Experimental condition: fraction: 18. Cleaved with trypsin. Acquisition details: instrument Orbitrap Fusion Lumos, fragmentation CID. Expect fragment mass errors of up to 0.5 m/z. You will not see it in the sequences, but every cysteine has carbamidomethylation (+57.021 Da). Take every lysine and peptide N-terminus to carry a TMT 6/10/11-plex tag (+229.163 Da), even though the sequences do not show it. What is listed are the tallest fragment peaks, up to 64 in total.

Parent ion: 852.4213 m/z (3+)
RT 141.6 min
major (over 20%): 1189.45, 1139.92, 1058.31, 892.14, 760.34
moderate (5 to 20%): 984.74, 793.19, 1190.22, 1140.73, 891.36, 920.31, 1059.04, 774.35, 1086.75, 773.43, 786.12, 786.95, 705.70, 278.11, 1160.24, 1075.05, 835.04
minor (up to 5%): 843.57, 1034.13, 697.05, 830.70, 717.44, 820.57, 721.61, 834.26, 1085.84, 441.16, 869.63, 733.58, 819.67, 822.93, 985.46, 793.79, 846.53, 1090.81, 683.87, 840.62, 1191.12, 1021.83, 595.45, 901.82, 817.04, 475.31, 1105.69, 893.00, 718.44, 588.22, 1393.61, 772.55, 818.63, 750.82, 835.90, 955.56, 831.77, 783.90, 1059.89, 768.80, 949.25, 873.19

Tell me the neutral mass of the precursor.
M = (m/z − 1.00728) × 3 = 2554.242 Da.

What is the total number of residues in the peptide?
19 residues.

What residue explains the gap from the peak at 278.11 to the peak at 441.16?
That is a gap of 163.05, so it matches tyrosine (Y) (residue mass 163.06).

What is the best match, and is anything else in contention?
NFLIEPFVPHSQAEEFYVC
P(correct): 98%

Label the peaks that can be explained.
y2 278.11
y3 441.16
y4 588.22
y11^2 683.87
y12^2 733.58
b7 1090.81
b15^2 984.74
b16^2 1058.31
b17^2 1139.92
b18^2 1189.45
b14^2 or y15^2 920.31